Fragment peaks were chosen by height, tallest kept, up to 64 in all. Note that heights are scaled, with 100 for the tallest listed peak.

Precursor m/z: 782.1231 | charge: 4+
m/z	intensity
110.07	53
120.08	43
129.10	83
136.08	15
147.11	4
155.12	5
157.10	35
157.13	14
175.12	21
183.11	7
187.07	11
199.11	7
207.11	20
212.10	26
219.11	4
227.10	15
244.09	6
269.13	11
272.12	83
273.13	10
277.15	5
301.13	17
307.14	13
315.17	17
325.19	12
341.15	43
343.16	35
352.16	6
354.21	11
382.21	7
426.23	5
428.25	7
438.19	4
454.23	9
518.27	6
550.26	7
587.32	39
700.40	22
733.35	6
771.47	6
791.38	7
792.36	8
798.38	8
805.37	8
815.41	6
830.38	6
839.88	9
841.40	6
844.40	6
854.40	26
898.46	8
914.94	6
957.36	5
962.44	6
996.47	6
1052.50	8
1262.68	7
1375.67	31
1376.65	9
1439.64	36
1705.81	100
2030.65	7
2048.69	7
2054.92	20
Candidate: GVDAISFGPNLYDVHTPNEHM[+15.9949]DIPSVER
P(correct): 0.90
Also possible: none close
Mods: oxidation on M21
Elemental formula: C136H205N37O46S
Precursor mass error: +2.3 ppm
Matched intensity: 57%
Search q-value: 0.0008
Source protein: Cytosol non-specific dipeptidase (TPE_1481, S6A3Z7)
Protein positions: 440-467
Observed mass: 3124.463 Da
Order not shown by the fragments: G1-V2, I5-L11, Y12-E19, H20-D22, P24-E27
Fragment annotation: H immonium at 110.07, F immonium at 120.08, a2 at 129.10, Y immonium at 136.08, b2 at 157.10, y1 at 175.12, internal DA at 187.07, internal TP at 199.11, internal PN at 212.10, internal NE at 244.09, internal GPN at 269.13, b3 at 272.12, internal LY at 277.15, a4 at 315.17, internal PNL at 325.19, internal PNE at 341.15, b4 at 343.16, internal DVH at 352.16, internal GPNL at 382.21, y9-CH4SO++ at 518.27, y9++ at 550.26, y5 at 587.32, y6 at 700.40, y14-H2O++ at 830.38, y8-CH4SO at 898.46, y17 at 2054.92

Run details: Sample conditions: organism: Treponema pedis; material: cell pellet. The proteins had been digested by trypsin. Analysis was carried out on Q Exactive.